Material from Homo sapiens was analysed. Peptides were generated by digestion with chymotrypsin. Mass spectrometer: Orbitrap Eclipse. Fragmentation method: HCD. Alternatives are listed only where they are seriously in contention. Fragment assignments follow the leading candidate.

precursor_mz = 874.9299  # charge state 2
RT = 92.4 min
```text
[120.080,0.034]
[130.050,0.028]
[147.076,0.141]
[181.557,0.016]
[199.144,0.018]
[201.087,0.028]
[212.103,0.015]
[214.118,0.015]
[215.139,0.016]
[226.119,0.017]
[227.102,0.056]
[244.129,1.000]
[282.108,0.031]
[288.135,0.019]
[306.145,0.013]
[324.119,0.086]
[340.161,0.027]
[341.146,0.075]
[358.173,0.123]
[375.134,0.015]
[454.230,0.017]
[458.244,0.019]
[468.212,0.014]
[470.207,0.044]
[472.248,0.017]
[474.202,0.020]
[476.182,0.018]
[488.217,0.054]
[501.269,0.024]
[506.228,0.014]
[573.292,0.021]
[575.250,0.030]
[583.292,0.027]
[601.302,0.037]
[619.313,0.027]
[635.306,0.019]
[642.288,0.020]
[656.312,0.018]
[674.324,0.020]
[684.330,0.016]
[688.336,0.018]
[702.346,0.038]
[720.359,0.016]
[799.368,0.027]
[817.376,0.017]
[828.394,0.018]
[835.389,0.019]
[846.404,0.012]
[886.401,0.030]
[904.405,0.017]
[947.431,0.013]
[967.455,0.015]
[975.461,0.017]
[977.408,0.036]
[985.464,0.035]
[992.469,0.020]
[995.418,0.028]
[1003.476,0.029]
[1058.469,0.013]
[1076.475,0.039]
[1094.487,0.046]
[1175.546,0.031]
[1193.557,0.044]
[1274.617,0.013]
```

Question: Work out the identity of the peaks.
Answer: 147.076 is y1 +Q; 244.129 is y2 +P; 358.173 is y3 +N; 201.087 is b2 +EA; 506.228 is b5 +FGT; 619.313 is b6 +L; 720.359 is b7 +T; 835.389 is b8 +D; 995.418 is b9 +C(+57.02); 1094.487 is b10 +V; 1193.557 is b11 +V; 130.050 is y1-NH3; 226.119 is y2-H2O; 227.102 is y2-NH3; 340.161 is y3-H2O; 341.146 is y3-NH3; 488.217 is b5-H2O; 601.302 is b6-H2O; 702.346 is b7-H2O; 817.376 is b8-H2O; 977.408 is b9-H2O; 1076.475 is b10-H2O; 1175.546 is b11-H2O; 1274.617 is b12-H2O; 199.144 is internal-VV; 212.103 is internal-NP; 214.118 is internal-VN; 215.139 is internal-TL; 288.135 is internal-FGT-H2O; 306.145 is internal-FGT; 375.134 is internal-DC(+57.02)V; 458.244 is internal-C(+57.02)VVV; 474.202 is internal-DC(+57.02)VV; 476.182 is internal-TDC(+57.02)V; 120.080 is Imm-F

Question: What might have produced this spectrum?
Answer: {"EAFGTLTDC(+57.02)VVVVNPQ": 0.99}

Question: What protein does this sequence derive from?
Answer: Heterogeneous nuclear ribonucleoprotein A0 (HNRNPA0, Q13151), residues 28 to 43.

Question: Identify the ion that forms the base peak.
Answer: The ion y2 accounts for m/z 244.129: the last 2 residues (PQ), charge 1+.

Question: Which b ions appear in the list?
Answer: b2, b5, b6, b7, b8, b9, b10 and b11.